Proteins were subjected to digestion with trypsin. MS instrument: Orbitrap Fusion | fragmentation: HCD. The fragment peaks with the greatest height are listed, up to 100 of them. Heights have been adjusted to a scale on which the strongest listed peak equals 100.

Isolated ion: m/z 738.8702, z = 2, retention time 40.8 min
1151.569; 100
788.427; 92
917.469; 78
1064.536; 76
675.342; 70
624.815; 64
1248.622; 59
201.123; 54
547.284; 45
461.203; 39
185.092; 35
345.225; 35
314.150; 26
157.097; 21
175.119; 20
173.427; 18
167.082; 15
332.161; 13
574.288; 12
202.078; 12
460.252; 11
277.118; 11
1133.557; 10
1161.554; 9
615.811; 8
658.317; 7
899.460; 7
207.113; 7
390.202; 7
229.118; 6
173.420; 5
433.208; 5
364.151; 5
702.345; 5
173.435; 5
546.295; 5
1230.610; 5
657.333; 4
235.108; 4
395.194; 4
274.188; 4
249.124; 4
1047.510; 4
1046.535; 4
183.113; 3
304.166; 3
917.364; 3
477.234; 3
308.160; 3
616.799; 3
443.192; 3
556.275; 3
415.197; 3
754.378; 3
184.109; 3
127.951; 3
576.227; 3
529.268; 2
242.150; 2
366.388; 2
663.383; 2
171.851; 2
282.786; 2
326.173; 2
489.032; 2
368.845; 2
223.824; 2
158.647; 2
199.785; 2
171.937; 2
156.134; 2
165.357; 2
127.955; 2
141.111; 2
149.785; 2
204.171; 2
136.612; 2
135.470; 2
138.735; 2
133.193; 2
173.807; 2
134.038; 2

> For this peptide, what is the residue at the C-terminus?
Residue: arginine (R).

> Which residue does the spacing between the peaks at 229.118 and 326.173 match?
Peak-to-peak difference 97.055; matches proline (P), residue mass 97.053.

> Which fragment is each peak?
y1 at 175.119, y2 at 274.188, y3 at 345.225, y4 at 460.252, y5 at 547.284, y6 at 675.342, y7 at 788.427, y8 at 917.469, y9 at 1064.536, y10 at 1151.569, y11 at 1248.622, y11^2 at 624.815, b2 at 229.118, b3 at 326.173, y5-H2O at 529.268, y6-H2O at 657.333, y6-NH3 at 658.317, y8-H2O at 899.460, y9-H2O at 1046.535, y9-NH3 at 1047.510, y10-H2O at 1133.557, y11-H2O at 1230.610, y11-H2O^2 at 615.811, b3-H2O at 308.160, b4-H2O at 395.194, a2 at 201.123, PS-CO internal at 157.097, PS-H2O internal at 167.082, PS internal at 185.092, SF-CO internal at 207.113, SF internal at 235.108, LQ internal at 242.150, FE-CO internal at 249.124, FE internal at 277.118, PSF-H2O internal at 314.150, PSF internal at 332.161, SFE internal at 364.151, FEL internal at 390.202, PSFE internal at 461.203, SFEL internal at 477.234, PSFEL internal at 574.288, PSFELQ internal at 702.345

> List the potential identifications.
DLPSFELQSDAVR (confidence 99%)

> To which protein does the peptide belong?
Calcium-transporting ATPase (atp2a1l, A0A1S3NFL1, Salmo salar), residues 657 to 669.

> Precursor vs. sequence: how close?
Theory gives m/z 738.8701; the error is then +0.2 ppm.